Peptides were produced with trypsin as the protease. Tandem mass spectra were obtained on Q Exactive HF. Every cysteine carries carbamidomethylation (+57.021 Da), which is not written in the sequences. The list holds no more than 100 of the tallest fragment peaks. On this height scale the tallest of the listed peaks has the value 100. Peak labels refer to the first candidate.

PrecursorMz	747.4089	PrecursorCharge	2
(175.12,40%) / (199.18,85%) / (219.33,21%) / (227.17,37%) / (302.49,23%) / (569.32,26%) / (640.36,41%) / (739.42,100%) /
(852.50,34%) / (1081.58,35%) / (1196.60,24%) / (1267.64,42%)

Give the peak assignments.
ion	m/z
y1	175.12
y5	569.32
y6	640.36
y7	739.42
y8	852.50
y10	1081.58
y11	1196.60
y12	1267.64
b2	227.17
a2	199.18

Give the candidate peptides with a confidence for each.
LLADNDIVATHGVR [0.99]